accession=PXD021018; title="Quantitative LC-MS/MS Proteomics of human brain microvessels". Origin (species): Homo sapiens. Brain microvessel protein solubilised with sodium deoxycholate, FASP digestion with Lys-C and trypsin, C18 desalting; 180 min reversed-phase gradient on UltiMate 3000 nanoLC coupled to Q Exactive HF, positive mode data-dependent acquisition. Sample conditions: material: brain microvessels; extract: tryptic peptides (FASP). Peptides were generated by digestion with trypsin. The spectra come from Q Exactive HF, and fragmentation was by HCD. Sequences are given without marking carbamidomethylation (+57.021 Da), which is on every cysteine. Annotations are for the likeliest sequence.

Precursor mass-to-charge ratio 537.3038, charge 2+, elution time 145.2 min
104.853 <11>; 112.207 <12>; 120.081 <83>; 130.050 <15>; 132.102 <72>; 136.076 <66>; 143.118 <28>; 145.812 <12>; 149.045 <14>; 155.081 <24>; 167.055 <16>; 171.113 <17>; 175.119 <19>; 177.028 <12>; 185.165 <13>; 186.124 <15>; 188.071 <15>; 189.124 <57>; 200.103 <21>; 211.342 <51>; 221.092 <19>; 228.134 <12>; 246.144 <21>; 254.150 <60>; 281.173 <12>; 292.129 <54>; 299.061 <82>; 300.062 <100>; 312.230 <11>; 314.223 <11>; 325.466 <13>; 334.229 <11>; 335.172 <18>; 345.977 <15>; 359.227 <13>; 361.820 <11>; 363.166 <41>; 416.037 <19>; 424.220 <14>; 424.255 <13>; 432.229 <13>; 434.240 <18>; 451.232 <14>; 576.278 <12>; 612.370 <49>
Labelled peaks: y(1) (132.102), Imm-Y (136.076), y(2)-H2O (171.113), y(2) (189.124), GAA internal (200.103), b(2) (221.092), y(3)-H2O (228.134), y(3) (246.144), VPG internal (254.150), b(3) (292.129), a(4) (335.172), y(4) (359.227), b(4) (363.166), PGVLG internal (424.255), y(7) (612.370)
Match: YGAAVPGVLGGL
Estimated probability: 0.99
Not ruled out: none
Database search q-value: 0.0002; Source protein: Elastin (ELN, P15502); Residues: 657-668; Precursor neutral mass: 1072.593 Da; Termini: one end was not made by the enzyme; Residues whose order the peaks leave open: Y1-G2, P6-V8